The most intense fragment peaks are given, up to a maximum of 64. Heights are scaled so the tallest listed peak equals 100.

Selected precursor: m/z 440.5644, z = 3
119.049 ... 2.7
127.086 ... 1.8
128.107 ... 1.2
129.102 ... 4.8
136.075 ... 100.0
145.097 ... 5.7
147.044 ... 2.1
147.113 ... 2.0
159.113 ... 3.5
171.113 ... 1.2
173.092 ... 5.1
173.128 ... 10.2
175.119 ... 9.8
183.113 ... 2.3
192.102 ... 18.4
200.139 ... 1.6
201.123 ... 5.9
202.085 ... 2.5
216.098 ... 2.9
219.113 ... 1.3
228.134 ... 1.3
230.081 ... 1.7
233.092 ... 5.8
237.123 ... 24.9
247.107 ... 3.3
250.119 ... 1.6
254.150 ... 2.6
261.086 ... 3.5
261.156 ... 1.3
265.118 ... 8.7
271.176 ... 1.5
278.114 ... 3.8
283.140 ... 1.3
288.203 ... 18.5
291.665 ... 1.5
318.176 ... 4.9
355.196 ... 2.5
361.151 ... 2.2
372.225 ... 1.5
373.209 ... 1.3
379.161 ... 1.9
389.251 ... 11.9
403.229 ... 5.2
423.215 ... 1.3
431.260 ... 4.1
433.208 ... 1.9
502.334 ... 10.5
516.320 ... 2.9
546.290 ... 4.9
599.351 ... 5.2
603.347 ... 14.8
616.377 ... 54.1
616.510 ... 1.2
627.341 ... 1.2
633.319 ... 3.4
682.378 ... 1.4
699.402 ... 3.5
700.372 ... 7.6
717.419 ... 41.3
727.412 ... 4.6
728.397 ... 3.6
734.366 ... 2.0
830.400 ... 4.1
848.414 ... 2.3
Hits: {"ATVTVNTSDLGNK": "fairly confident"}
PTMs: none; Mass error: -1.1 ppm; Cleavages seen: 10 of 12; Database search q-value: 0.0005; Order not shown by the fragments: A1-T2, V3-T4
Assignments:
119.049 ... 2.7 "unassigned"
127.086 ... 1.8 "unassigned"
128.107 ... 1.2 "unassigned"
129.102 ... 4.8 "y1-H2O"
136.075 ... 100.0 "unassigned"
145.097 ... 5.7 "a2"
147.044 ... 2.1 "unassigned"
147.113 ... 2.0 "y1"
159.113 ... 3.5 "unassigned"
171.113 ... 1.2 "unassigned"
173.092 ... 5.1 "b2"
173.128 ... 10.2 "unassigned"
175.119 ... 9.8 "unassigned"
183.113 ... 2.3 "unassigned"
192.102 ... 18.4 "unassigned"
200.139 ... 1.6 "unassigned"
201.123 ... 5.9 "unassigned"
202.085 ... 2.5 "unassigned"
216.098 ... 2.9 "unassigned"
219.113 ... 1.3 "unassigned"
228.134 ... 1.3 "unassigned"
230.081 ... 1.7 "unassigned"
233.092 ... 5.8 "unassigned"
237.123 ... 24.9 "unassigned"
247.107 ... 3.3 "unassigned"
250.119 ... 1.6 "unassigned"
254.150 ... 2.6 "b3-H2O"
261.086 ... 3.5 "unassigned"
261.156 ... 1.3 "y2"
265.118 ... 8.7 "unassigned"
271.176 ... 1.5 "unassigned"
278.114 ... 3.8 "unassigned"
283.140 ... 1.3 "unassigned"
288.203 ... 18.5 "unassigned"
291.665 ... 1.5 "unassigned"
318.176 ... 4.9 "y3"
355.196 ... 2.5 "b4-H2O"
361.151 ... 2.2 "unassigned"
372.225 ... 1.5 "unassigned"
373.209 ... 1.3 "b4"
379.161 ... 1.9 "unassigned"
389.251 ... 11.9 "unassigned"
403.229 ... 5.2 "unassigned"
423.215 ... 1.3 "unassigned"
431.260 ... 4.1 "y4"
433.208 ... 1.9 "unassigned"
502.334 ... 10.5 "unassigned"
516.320 ... 2.9 "unassigned"
546.290 ... 4.9 "y5"
599.351 ... 5.2 "unassigned"
603.347 ... 14.8 "unassigned"
616.377 ... 54.1 "unassigned"
616.510 ... 1.2 "unassigned"
627.341 ... 1.2 "unassigned"
633.319 ... 3.4 "y6"
682.378 ... 1.4 "unassigned"
699.402 ... 3.5 "unassigned"
700.372 ... 7.6 "unassigned"
717.419 ... 41.3 "unassigned"
727.412 ... 4.6 "unassigned"
728.397 ... 3.6 "unassigned"
734.366 ... 2.0 "y7"
830.400 ... 4.1 "y8-H2O"
848.414 ... 2.3 "y8"
Probable co-eluting peptide: YTNLTLR (2+), giving y1 175.119, b2 265.118, y2 288.203, b3 379.161, y3 389.251, y4 502.334, y5 616.377

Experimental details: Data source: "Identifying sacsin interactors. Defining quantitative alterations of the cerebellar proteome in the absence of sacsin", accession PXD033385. Species listed for the study: Homo sapiens and Mus musculus. The sample: strain: C57BL/6; material: cerebellum; genotype: Sacs knockout; extract: whole tissue lysate (8 M urea); method: Orbitrap Exploris 480. The proteins were cleaved with trypsin. Fragmentation used: HCD.